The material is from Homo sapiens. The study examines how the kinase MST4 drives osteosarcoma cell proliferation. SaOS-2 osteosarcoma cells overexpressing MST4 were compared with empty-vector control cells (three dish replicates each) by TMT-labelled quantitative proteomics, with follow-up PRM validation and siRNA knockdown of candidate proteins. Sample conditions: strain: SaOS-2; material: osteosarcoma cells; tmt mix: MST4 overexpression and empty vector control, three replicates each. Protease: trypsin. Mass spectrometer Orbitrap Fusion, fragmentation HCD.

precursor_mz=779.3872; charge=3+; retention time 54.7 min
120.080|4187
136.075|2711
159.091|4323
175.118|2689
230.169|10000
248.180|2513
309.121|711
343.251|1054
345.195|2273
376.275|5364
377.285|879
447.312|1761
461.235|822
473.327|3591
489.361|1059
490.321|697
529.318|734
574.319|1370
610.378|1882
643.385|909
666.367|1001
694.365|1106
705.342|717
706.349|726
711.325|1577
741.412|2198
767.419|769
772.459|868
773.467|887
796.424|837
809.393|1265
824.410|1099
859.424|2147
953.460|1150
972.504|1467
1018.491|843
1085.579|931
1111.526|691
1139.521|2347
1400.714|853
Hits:
1. (tmt)-SFC(cam)SIEGEWNGVMYAK(tmt): very high, 99%
PTMs: a TMT 6/10/11-plex tag on the N-terminus, carbamidomethylation on C3 and a TMT 6/10/11-plex tag on K16
Monoisotopic mass: 2335.1383 Da
Share of listed intensity explained: 55%
Bond coverage: 8 of 15
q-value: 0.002
Source protein: Oxysterol-binding protein-related protein 9 (OSBPL9, Q96SU4)
Protein's organism: Homo sapiens
Measured neutral mass: 2335.140 Da
Order taken from the database: S1-S4, G7-E8, W9-V12
Marked peaks: y1 376.275, y2 447.312, y3 610.378, y4 741.412, b4 711.325, b5 824.410, b6 953.460, b8 1139.521, a5 796.424, a8 1111.526, Imm-F 120.080, Imm-Y 136.075, Imm-W 159.091, cleaved tag 230.169